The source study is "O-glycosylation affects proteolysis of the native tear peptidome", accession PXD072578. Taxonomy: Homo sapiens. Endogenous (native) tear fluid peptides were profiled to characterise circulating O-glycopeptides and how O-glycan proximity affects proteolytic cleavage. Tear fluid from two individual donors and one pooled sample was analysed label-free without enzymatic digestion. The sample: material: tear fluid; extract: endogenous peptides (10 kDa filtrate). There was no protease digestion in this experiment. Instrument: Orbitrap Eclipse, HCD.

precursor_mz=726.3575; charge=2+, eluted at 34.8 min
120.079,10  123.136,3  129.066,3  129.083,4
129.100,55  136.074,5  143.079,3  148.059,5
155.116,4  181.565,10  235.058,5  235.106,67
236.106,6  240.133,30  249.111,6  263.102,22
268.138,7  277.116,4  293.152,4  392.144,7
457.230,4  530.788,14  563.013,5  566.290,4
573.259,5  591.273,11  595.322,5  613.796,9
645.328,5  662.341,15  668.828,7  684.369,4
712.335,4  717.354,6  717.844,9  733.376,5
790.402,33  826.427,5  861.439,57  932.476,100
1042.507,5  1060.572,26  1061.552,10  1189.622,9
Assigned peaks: 148.059 [y1 +E]; 249.111 [y2 +T]; 662.341 [y6]; 733.376 [y7 +A]; 790.402 [y8 +G]; 861.439 [y9 +A]; 932.476 [y10 +A]; 1060.572 [y11 +K]; 530.788 [y11²⁺]; 1189.622 [y12 +E]; 263.102 [b2 +DF]; 392.144 [b3 +E]; 591.273 [b5 +KA]; 573.259 [b5-H2O]; 235.106 [a2]; 717.354 [precursor-H2O²⁺]; 717.844 [precursor-NH3²⁺]; 129.066 [int. AG]; 143.079 [int. AA]; 277.116 [int. FE]; 120.079 [F immonium]
Peptide: DFEKAAGARGLSTE
Match probability: 99%
Molecular formula: C61H98N18O23; Precursor error: -3.3 ppm; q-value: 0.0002; Observed mass: 1450.700 Da